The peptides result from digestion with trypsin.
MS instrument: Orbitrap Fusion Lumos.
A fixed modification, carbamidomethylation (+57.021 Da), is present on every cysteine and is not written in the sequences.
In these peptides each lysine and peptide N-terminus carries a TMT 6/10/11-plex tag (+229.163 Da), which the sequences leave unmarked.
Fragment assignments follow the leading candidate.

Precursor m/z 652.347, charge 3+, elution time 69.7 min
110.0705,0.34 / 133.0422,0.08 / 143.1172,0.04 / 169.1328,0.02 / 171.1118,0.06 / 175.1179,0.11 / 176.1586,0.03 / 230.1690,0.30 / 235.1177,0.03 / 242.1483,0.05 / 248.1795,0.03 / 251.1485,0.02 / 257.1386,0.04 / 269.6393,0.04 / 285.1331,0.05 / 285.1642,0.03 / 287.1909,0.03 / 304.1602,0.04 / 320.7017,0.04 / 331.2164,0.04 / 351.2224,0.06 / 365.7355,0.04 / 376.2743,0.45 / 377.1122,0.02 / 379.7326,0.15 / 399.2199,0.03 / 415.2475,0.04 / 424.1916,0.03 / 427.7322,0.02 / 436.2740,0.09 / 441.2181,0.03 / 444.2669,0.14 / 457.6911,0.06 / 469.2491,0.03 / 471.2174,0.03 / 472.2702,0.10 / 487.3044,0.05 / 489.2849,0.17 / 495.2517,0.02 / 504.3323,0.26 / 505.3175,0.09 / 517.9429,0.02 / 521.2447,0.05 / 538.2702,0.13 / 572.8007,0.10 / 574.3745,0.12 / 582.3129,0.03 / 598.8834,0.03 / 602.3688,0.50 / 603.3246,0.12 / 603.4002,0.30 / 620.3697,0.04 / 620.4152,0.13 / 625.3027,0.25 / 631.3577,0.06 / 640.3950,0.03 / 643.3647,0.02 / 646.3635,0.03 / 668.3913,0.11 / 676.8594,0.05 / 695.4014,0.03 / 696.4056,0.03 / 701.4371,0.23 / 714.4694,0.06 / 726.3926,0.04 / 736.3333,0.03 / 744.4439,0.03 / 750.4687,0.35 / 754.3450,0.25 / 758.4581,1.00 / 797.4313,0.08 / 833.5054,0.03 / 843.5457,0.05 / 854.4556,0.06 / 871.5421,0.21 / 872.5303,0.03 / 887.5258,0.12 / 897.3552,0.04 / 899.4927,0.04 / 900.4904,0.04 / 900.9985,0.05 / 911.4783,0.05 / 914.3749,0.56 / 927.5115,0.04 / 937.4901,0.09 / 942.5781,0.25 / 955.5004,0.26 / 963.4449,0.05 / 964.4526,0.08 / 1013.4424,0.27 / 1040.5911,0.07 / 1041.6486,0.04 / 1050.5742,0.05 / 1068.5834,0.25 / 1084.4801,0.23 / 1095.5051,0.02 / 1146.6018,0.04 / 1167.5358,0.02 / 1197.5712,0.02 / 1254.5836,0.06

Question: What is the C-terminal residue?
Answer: Arginine, i.e. R.

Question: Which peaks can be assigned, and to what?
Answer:
immonium H: 110.0705
immonium C(cam): 133.0422
internal GL-CO: 143.1172
internal GL: 171.1118
y1: 175.1179
cleaved tag: 230.1690
internal PH: 235.1177
internal GLA: 242.1483
y4²⁺: 269.6393
y2: 304.1602
b1: 331.2164
internal CES: 377.1122
y3-NH3: 424.1916
y3: 441.2181
y7²⁺: 457.6911
b3: 489.2849
y4-NH3: 521.2447
y4: 538.2702
a4: 574.3745
b4: 602.3688
y5: 625.3027
b5: 701.4371
y6-H2O: 736.3333
y6: 754.3450
b6: 758.4581
a7: 843.5457
b7: 871.5421
y7-NH3: 897.3552
y7: 914.3749
b8: 942.5781
y8: 1013.4424
b9: 1041.6486
y9: 1084.4801
y10: 1197.5712
y11: 1254.5836

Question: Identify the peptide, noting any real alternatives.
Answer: TTGLVGLAVCESPHER
Reliability: almost certain, 99%
Probable second peptide in the scan: GQGPVEGTIHFVQK, charge 3, m/z 652.38; its peaks: y1 376.2743, b2 415.2475, b3 472.2702, y2 504.3323, y3 603.4002, b5 668.3913, y4 750.4687, b6 797.4313, b7 854.4556, y5 887.5258, b8 955.5004, b9 1068.5834